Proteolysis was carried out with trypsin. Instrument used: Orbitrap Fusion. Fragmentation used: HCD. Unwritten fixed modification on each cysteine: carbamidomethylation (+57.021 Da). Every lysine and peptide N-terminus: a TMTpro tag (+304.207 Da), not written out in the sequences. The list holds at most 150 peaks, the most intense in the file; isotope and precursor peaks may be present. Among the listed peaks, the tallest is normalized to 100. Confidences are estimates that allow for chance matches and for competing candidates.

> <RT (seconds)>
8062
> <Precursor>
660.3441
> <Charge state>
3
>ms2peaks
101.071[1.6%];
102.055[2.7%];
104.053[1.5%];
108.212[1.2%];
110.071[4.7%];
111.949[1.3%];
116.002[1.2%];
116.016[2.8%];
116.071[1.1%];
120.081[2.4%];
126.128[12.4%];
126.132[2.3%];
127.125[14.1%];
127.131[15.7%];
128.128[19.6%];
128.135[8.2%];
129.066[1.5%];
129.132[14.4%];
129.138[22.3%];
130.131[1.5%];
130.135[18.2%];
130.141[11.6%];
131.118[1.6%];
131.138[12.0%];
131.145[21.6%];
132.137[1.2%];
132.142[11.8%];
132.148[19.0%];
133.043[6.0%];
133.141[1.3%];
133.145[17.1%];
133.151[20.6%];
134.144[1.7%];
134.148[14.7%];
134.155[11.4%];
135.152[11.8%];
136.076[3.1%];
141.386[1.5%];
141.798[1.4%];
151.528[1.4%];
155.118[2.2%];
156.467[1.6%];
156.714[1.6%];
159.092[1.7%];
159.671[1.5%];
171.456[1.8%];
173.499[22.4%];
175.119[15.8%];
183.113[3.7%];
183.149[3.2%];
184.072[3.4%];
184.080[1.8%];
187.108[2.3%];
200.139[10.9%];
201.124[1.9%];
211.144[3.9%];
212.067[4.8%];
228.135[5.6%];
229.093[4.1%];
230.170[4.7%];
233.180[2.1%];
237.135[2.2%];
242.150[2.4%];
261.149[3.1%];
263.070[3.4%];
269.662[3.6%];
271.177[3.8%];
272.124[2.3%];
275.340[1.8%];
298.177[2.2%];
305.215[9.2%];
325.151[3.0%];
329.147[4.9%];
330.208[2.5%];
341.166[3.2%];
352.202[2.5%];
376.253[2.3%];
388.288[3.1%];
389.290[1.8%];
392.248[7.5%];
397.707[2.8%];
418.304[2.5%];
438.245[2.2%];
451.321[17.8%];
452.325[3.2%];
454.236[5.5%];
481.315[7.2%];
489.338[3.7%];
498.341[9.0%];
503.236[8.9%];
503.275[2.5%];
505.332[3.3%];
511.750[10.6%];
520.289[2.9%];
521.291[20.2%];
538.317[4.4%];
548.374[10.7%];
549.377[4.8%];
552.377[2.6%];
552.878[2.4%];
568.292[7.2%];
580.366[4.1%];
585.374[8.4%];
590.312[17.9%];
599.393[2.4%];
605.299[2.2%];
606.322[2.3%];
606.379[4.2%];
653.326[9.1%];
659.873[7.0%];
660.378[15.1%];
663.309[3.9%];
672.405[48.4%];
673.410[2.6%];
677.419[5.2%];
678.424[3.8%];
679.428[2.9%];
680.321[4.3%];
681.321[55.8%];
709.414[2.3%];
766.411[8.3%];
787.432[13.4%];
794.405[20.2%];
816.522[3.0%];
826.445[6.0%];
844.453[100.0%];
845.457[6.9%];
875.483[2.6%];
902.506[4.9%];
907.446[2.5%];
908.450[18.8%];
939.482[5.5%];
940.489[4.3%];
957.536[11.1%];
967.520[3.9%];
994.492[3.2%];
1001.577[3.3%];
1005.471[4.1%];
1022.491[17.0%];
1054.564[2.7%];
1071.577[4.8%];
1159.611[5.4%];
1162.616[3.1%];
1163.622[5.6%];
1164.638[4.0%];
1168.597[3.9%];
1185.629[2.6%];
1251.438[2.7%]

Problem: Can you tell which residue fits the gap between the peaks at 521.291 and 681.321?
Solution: Spacing 160.030 -> cysteine (C) with carbamidomethylation, residue mass 160.031.

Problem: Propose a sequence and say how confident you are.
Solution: SECLNNIGDSSPLIR (99%)

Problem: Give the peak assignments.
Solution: 102.055 is immonium E; 126.128 is reporter; 126.132 is reporter; 127.125 is reporter; 127.131 is reporter; 128.128 is reporter; 128.135 is reporter; 129.132 is reporter; 129.138 is reporter; 130.131 is reporter; 130.135 is reporter; 130.141 is reporter; 131.138 is reporter; 131.145 is reporter; 132.137 is reporter; 132.142 is reporter; 132.148 is reporter; 133.043 is immonium C(cam); 133.141 is reporter; 133.145 is reporter; 133.151 is reporter; 134.144 is reporter; 134.148 is reporter; 134.155 is reporter; 135.152 is reporter; 175.119 is y1; 183.149 is int PL-CO; 200.139 is int LN-CO; 211.144 is int PL; 228.135 is int LN; 229.093 is int NN; 271.177 is y2-NH3; 272.124 is int SSP; 298.177 is int SPL; 305.215 is intact tag; 392.248 is b1; 481.315 is y4-NH3; 498.341 is y4; 503.275 is b2-H2O; 521.291 is b2; 585.374 is y5; 653.326 is a3; 663.309 is b3-H2O; 672.405 is y6; 673.410 is y6 isotope; 681.321 is b3; 766.411 is a4; 787.432 is y7; 794.405 is b4; 826.445 is y8-H2O; 844.453 is y8; 845.457 is y8 isotope; 908.450 is b5; 957.536 is y9; 994.492 is a6; 1005.471 is b6-NH3; 1022.491 is b6; 1054.564 is y10-NH3; 1071.577 is y10; 1168.597 is y11-NH3; 1185.629 is y11

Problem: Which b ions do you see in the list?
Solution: b1, b2, b3, b4, b5 and b6.